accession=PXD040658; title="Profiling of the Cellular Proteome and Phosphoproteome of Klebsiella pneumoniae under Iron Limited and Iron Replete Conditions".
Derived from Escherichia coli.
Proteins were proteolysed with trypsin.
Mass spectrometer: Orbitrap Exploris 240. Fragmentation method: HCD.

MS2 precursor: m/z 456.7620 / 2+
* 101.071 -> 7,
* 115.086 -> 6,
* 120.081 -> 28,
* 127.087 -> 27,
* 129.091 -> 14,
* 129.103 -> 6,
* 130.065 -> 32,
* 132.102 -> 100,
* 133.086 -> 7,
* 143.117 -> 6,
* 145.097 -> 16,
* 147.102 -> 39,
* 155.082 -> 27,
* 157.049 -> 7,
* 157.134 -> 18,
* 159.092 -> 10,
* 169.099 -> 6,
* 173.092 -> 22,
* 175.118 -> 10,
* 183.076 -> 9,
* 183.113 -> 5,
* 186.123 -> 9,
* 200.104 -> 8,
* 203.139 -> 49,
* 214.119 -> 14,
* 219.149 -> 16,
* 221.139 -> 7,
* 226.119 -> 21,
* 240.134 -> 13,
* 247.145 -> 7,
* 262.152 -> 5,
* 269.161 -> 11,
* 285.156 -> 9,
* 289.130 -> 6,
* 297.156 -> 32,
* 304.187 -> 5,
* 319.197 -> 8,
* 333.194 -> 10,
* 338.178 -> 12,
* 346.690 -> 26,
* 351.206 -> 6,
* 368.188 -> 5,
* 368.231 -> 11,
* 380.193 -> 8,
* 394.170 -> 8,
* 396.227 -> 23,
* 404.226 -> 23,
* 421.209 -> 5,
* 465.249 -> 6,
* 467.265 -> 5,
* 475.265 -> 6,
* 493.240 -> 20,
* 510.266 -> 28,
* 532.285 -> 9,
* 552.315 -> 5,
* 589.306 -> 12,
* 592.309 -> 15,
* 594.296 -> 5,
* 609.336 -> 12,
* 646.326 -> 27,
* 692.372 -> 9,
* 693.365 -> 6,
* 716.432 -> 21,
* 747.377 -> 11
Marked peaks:
| m/z | ion |
|---|---|
| 127.087 | a(2) |
| 132.102 | y(1) |
| 155.082 | b(2) |
| 203.139 | y(2) |
| 226.119 | b(3) |
| 240.134 | internal PAA |
| 269.161 | a(4) |
| 285.156 | internal AVN |
| 297.156 | b(4) |
| 304.187 | y(3) |
| 368.231 | a(5) |
| 396.227 | b(5) |
| 493.240 | b(6)-NH3 |
| 510.266 | b(6) |
| 552.315 | internal PAAVNV |
| 592.309 | b(7)-NH3 |
| 609.336 | b(7) |
| 692.372 | b(8)-H2O |
Best match: GPAAVNVTAI
Posterior probability: 99%
PTMs: none
Calculated monoisotopic mass: 911.5076 Da
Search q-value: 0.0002
From protein: Cold shock-like protein CspC (cspC, P0A9Y8)
Position in protein: 60-69
Species: Escherichia coli
Residues whose order the peaks leave open: G1-P2
Probable second peptide in the scan: VFTSWTGGGAAASR (3+, m/z 456.56): y(1) 175.118, b(2) 247.145, y(2) 262.152, y(4) 404.226, y(5) 475.265, y(6) 532.285, y(7) 589.306, y(8) 646.326, y(9) 747.377